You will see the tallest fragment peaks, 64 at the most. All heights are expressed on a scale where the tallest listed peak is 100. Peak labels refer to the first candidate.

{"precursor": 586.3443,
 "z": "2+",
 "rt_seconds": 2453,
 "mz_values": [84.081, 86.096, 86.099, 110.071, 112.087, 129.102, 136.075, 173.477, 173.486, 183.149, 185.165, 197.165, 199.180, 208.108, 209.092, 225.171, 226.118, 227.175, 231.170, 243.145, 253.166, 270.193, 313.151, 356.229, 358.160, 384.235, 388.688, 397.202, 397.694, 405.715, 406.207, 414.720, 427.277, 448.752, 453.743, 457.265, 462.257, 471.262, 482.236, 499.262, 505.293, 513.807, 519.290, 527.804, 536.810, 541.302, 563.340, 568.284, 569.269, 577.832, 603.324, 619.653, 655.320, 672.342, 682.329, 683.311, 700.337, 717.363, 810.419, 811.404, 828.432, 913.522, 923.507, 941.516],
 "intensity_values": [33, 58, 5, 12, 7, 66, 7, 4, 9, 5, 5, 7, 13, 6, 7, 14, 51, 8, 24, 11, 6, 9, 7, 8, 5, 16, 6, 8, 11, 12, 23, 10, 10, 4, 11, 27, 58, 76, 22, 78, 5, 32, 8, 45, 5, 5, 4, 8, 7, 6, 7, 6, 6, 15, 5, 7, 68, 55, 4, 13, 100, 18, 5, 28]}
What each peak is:
231.170 → y2 +LV
270.193 → b2 +RL
384.235 → b3 +N
499.262 → b4 +D
700.337 → b6 +SN
828.432 → b7 +K
414.720 → b7^2
941.516 → b8 +I
471.262 → b8^2
527.804 → b9^2 +L
253.166 → b2-NH3
482.236 → b4-NH3
568.284 → b5-H2O
569.269 → b5-NH3
682.329 → b6-H2O
683.311 → b6-NH3
810.419 → b7-H2O
811.404 → b7-NH3
405.715 → b7-H2O^2
406.207 → b7-NH3^2
923.507 → b8-H2O
462.257 → b8-H2O^2
519.290 → b9-NH3^2
672.342 → a6
913.522 → a8
577.832 → precursor-NH3^2
199.180 → internal IL-CO
227.175 → internal IL
243.145 → internal NK
356.229 → internal NKI
84.081 → imm(K-NH3)
86.096 → imm(L/I)
112.087 → imm(R-NH3)
Likeliest peptide: RLNDSNKILV
ID confidence: confident
Molecular formula: C50H90N16O16; Error: +1.7 ppm; Intensity explained: 66%; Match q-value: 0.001; Protein: Cytoskeleton-associated protein 5 (CKAP5, Q14008); Position in protein: 908-917; Taxon: Homo sapiens; Order not shown by the fragments: R1-L2, S5-N6

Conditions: Taxonomy: Homo sapiens. Conditions of this sample: run type: fraction series; strain: SK-N-MC expressing HLA-A*02:01; material: cells; health: Ewing sarcoma; treatment: interferon gamma; dose: 100 IU/mL; time: 24 h; extract: HLA class I peptides (bb7.2 immunoprecipitation); fraction: 7. Digestion enzyme: none used. Spectra were acquired by HCD fragmentation; the instrument was Orbitrap Fusion.